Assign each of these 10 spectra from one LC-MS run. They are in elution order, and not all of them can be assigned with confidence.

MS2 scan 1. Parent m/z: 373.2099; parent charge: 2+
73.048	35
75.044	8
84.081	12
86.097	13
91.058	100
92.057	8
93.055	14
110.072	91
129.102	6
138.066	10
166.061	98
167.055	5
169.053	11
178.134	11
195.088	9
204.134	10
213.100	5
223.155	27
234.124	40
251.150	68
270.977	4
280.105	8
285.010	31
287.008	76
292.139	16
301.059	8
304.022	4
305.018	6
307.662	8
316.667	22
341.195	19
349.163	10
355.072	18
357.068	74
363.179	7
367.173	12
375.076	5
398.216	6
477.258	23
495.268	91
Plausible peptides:
  IHPGHGK (99%)
Elemental formula: C33H52N12O8 | Measured neutral mass: 744.405 Da | Order taken from the database: G6-K7
Labelled peaks: {"immonium K-NH3": 84.081, "immonium L/I": 86.097, "immonium H": 110.072, "y(1)-H2O": 129.102, "y(2)": 204.134, "a(2)": 223.155, "b(2)": 251.150, "internal HPG": 292.139, "y(6)++": 316.667, "y(3)": 341.195, "internal PGHG": 349.163, "y(4)": 398.216, "y(5)": 495.268}

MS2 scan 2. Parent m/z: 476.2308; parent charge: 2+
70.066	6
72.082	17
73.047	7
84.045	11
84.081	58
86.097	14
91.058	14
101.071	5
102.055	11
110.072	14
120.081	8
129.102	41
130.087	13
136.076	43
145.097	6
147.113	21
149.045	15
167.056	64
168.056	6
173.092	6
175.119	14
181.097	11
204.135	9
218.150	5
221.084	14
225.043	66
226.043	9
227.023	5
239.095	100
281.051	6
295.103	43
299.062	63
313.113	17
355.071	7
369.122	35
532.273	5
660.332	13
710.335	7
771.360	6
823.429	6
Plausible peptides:
  ERFDAEGK (70%)
  YQQEVER (10%)
The fragments do not clearly separate these candidates.
Measured neutral mass: 950.447 Da
Labelled peaks under the best match: {"immonium E-H2O": 84.045, "immonium K-NH3": 84.081, "a(1)": 102.055, "immonium F": 120.081, "y(1)-H2O": 129.102, "y(1)-NH3": 130.087, "y(1)": 147.113, "y(2)": 204.135}

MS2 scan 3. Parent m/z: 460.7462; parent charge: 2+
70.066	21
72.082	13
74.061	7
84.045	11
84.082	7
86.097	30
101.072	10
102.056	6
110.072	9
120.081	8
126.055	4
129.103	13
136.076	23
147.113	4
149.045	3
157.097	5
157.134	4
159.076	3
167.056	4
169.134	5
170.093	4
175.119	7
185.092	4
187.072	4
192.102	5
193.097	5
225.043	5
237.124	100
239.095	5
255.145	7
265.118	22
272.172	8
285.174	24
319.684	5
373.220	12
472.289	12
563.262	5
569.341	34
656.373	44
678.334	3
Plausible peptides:
  TYSPVTPR (99%)
Elemental formula: C41H65N11O13 | Measured neutral mass: 919.478 Da | Order taken from the database: T1-Y2
Labelled peaks: {"immonium P": 70.066, "immonium V": 72.082, "a(1)": 74.061, "immonium Y": 136.076, "internal SP-CO": 157.097, "y(1)": 175.119, "internal SP": 185.092, "a(2)": 237.124, "y(2)-NH3": 255.145, "b(2)": 265.118, "y(2)": 272.172, "y(5)++": 285.174, "y(6)-H2O++": 319.684, "y(3)": 373.220, "y(4)": 472.289, "y(5)": 569.341, "y(6)": 656.373}

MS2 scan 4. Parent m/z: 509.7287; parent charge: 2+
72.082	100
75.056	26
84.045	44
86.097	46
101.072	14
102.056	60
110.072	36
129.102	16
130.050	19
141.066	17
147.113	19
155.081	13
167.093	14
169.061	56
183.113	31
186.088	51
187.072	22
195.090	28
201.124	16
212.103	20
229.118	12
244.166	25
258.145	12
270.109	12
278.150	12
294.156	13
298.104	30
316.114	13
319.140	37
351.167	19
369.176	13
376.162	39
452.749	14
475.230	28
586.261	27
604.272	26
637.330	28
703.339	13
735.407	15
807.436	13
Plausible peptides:
  EGEVEVGHY (99%)
Elemental formula: C44H63N11O17 | Measured neutral mass: 1017.443 Da | Order taken from the database: E1-G2, H8-Y9
Labelled peaks: {"immonium V": 72.082, "immonium E-H2O": 84.045, "a(1)": 102.056, "immonium H": 110.072, "internal GH-CO": 167.093, "b(2)-H2O": 169.061, "b(2)": 187.072, "internal GH": 195.090, "internal EV-CO": 201.124, "internal EV": 229.118, "internal VGH": 294.156, "b(3)-H2O": 298.104, "b(3)": 316.114, "y(2)": 319.140, "y(3)": 376.162, "y(4)": 475.230, "y(5)-H2O": 586.261, "y(5)": 604.272, "y(6)": 703.339}

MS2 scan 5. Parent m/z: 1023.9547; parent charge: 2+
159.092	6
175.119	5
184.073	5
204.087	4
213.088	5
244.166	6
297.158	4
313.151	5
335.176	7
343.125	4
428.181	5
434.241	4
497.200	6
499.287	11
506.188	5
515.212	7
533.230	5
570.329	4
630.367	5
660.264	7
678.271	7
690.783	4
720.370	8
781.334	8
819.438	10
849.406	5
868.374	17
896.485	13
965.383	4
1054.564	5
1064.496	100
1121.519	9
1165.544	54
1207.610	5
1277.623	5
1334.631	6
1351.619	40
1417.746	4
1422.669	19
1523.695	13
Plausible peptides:
  YSDGTTAWTPVSC(+57.02)ANNFR (90%)
Elemental formula: C88H127N25O30S | Measured neutral mass: 2045.895 Da | Order taken from the database: Y1-T5, P10-V11, C13-F17
Labelled peaks: {"immonium W": 159.092, "y(1)": 175.119, "b(5)-H2O": 506.188, "b(7)-H2O": 678.271, "y(6)": 781.334, "y(7)": 868.374, "y(9)": 1064.496, "y(10)": 1165.544, "y(11)": 1351.619, "y(12)": 1422.669, "y(13)": 1523.695}

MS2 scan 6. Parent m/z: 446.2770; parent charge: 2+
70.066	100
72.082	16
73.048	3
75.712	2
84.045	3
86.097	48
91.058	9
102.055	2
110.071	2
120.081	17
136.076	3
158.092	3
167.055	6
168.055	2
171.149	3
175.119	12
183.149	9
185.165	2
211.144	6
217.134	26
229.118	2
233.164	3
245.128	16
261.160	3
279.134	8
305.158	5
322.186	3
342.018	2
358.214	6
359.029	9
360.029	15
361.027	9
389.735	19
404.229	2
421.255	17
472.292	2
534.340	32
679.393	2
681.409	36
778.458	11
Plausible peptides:
  LPFIVFR (99%)
Elemental formula: C46H70N10O8 | Measured neutral mass: 890.539 Da | Order taken from the database: none
Labelled peaks: {"immonium P": 70.066, "immonium V": 72.082, "immonium L/I": 86.097, "immonium F": 120.081, "y(1)-NH3": 158.092, "y(1)": 175.119, "a(2)": 183.149, "b(2)": 211.144, "internal PF-CO": 217.134, "internal FI-CO": 233.164, "internal PF": 245.128, "internal FI": 261.160, "y(2)-NH3": 305.158, "y(2)": 322.186, "b(3)": 358.214, "y(6)++": 389.735, "y(3)-NH3": 404.229, "y(3)": 421.255, "y(4)": 534.340, "y(5)": 681.409, "y(6)": 778.458}

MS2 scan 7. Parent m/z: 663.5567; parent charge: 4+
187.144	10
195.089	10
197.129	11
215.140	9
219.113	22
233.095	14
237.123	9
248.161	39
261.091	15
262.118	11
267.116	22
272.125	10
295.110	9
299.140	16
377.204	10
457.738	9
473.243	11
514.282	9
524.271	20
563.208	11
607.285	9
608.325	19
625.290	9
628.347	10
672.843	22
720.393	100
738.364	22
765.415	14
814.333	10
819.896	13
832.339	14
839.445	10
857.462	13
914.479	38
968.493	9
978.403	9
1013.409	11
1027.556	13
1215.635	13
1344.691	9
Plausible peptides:
  VGDFNESTYYMESTLGHPVFETK (99%)
Elemental formula: C119H171N27O40S | Measured neutral mass: 2650.198 Da | Order taken from the database: V1-D3, F4-Y9, S13-T14, P18-V19, T22-K23
Labelled peaks: {"internal TL-CO": 187.144, "internal GH": 195.089, "internal PV": 197.129, "internal TL": 215.140, "internal ME-CO": 233.095, "y(2)": 248.161, "internal ME": 261.091, "internal FN": 262.118, "internal YM-CO": 267.116, "b(3)": 272.125, "internal YM": 295.110, "y(3)": 377.204, "y(8)++": 457.738, "internal PVFE": 473.243, "y(9)++": 514.282, "y(4)": 524.271, "y(11)++": 608.325, "y(12)++": 672.843, "y(6)": 720.393, "y(13)++": 738.364, "y(14)++": 819.896, "b(8)-H2O": 832.339, "y(7)-H2O": 839.445, "y(7)": 857.462, "y(8)": 914.479, "y(9)": 1027.556, "y(11)": 1215.635, "y(12)": 1344.691}

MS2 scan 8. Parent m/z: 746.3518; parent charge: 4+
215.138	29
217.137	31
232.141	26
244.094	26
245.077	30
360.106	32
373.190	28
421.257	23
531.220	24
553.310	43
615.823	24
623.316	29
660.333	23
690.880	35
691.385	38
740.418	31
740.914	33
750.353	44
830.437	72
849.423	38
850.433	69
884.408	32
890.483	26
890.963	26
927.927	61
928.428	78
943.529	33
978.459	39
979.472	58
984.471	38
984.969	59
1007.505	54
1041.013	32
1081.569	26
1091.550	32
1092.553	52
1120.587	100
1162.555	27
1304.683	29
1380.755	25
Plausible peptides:
  LSDEDVDQLLSGHNDSHGNVNISDFVR (90%)
Elemental formula: C124H192N38O48 | Measured neutral mass: 2981.378 Da | Order taken from the database: L1-V6, D7-Q8, G12-I22, S23-D24, F25-R27
Labelled peaks: {"internal DED": 360.106, "y(3)": 421.257, "y(5)": 623.316, "y(16)++": 884.408, "y(17)++": 927.927, "y(17)++ iso1": 928.428, "y(18)++": 984.471, "y(18)++ iso1": 984.969, "y(19)++": 1041.013, "y(21)++": 1162.555}

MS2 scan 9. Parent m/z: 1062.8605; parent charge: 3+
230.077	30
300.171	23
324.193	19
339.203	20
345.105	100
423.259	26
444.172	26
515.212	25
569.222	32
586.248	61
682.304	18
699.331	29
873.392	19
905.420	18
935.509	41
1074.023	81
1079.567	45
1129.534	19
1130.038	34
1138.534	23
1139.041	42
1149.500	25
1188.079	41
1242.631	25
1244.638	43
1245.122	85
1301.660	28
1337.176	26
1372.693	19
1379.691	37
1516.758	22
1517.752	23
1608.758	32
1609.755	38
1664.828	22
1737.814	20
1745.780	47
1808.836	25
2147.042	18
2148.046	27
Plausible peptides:
  DNDVAAIIVEPIQAEGGDHYGSPAFFQGLR (99%)
Elemental formula: C142H212N38O46 | Measured neutral mass: 3185.560 Da | Order taken from the database: D1-N2, P11-Q13, G16-D18, G21-S22, P23-R30
Labelled peaks: {"b(2)": 230.077, "internal PIQ": 339.203, "b(3)": 345.105, "b(4)": 444.172, "b(5)": 515.212, "b(6)-NH3": 569.222, "b(6)": 586.248, "b(7)-NH3": 682.304, "b(7)": 699.331, "y(8)": 935.509, "y(20)++": 1074.023, "y(10)": 1079.567, "y(21)-H2O++": 1129.534, "y(21)-NH3++": 1130.038, "y(21)++": 1138.534, "y(21)++ iso1": 1139.041, "y(22)++": 1188.079, "y(11)": 1242.631, "y(12)": 1379.691, "y(15)": 1608.758, "y(15) iso1": 1609.755, "y(16)": 1737.814, "y(17)": 1808.836, "y(20)": 2147.042, "y(20) iso1": 2148.046}

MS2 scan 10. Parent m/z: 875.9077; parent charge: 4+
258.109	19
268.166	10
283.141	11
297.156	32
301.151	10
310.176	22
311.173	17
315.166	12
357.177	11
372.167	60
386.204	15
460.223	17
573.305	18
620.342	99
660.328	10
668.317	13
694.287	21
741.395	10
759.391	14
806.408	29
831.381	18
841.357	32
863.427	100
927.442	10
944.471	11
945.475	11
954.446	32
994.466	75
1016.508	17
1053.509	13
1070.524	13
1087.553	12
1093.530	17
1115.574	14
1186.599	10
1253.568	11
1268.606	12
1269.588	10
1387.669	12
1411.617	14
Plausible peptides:
  NAWPQAYLSVQEVIDC(+57.02)SGAGTC(+57.02)VMGGEPGGVYK (90%)
Elemental formula: C151H230N40O50S3 | Measured neutral mass: 3499.602 Da | Order taken from the database: N1-W3, P4-A6, S9-E12, V13-T21, G26-E27, P28-V31, Y32-K33
Labelled peaks: {"internal QE": 258.109, "internal PQA": 297.156, "y(2)": 310.176, "internal PGGV": 311.173, "internal SVQ": 315.166, "internal VQE": 357.177, "b(3)": 372.167, "internal PQAY": 460.223, "internal PQAYL": 573.305, "y(6)": 620.342, "b(6)": 668.317, "y(8)": 806.408, "b(7)": 831.381, "y(9)": 863.427, "b(8)-NH3": 927.442, "b(8)": 944.471, "b(8) iso1": 945.475, "y(10)": 994.466, "y(11)": 1093.530, "y(12)": 1253.568, "b(12)": 1387.669}

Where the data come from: Enzyme used for proteolysis: trypsin. Frag. method: HCD.